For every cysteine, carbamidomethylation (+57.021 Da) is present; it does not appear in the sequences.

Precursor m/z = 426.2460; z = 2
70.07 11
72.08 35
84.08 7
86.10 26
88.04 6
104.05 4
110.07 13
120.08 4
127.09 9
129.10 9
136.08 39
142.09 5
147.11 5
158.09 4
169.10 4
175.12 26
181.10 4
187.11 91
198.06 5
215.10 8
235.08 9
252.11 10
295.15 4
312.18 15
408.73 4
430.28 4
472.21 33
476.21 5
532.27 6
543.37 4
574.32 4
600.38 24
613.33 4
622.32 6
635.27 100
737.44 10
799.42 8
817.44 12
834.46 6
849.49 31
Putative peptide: NHGIALAR
Conf.: almost certain
Alternative assignments: none found
Chemical formula: C36H62N14O10
Mass error: +0.1 ppm
Explained intensity: 21%
Cleavages seen: 5 of 7
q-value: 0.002
Source protein: Phospho-2-dehydro-3-deoxyheptonate aldolase (aroH, A0A7H8UHS4)
Protein positions: 119-126
Species: Enterobacter cloacae
Precursor neutral mass: 850.477 Da
Termini: one end was not made by the enzyme
Order not shown by the fragments: A5-A7
Assignments:
86.10	Imm-L/I
175.12	y1+
600.38	y6+
110.07	Imm-H
737.44	y7+
252.11	b2+
235.08	b2-NH3+
543.37	y5+
158.09	y1-NH3+
430.28	y4+

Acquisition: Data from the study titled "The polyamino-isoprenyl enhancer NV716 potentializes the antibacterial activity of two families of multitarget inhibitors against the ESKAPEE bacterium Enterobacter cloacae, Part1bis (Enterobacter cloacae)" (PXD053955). Species: Enterobacter cloacae. Experimental condition: strain: ATCC 23355; material: cell lysate; extract: streptavidin enrichment of click-labelled proteins. For digestion, trypsin was used. Acquisition instrument: Q Exactive Plus. Processing: isotope clusters collapsed and converted to charge 1; other peaks left as measured.